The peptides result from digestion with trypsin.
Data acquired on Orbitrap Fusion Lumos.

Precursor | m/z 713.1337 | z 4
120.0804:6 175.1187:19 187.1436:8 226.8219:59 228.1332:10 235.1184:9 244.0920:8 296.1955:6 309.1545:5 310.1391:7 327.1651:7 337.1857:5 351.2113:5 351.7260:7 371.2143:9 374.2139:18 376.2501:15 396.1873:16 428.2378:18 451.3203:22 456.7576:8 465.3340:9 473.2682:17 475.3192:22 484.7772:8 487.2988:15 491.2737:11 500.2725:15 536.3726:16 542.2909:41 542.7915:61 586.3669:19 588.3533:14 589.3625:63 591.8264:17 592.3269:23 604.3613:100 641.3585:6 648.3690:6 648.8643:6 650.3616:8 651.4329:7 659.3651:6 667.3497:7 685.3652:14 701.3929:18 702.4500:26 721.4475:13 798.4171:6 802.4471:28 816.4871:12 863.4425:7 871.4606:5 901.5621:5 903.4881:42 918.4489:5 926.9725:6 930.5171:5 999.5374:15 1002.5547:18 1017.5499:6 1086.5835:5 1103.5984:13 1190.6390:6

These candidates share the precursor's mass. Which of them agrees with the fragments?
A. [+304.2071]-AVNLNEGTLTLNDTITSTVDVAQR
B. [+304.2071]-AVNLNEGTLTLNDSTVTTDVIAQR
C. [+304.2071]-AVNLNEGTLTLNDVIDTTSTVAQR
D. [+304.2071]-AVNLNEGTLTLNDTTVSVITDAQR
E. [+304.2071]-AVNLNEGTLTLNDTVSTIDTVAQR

B. b and y ions with a match: 10 for A, 15 for B, 11 for C, 11 for D and 12 for E.

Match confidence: very high, 99%
Peak annotations:
y(1) 175.1187
y(3) 374.2139
b(1) 376.2501
b(2) 475.3192
y(4) 487.2988
y(5) 586.3669
b(3) 589.3625
y(6) 701.3929
b(4) 702.4500
y(7) 802.4471
b(5) 816.4871
y(8) 903.4881
b(7) 1002.5547
b(8)-NH3 1086.5835
b(8) 1103.5984
y(11) 1190.6390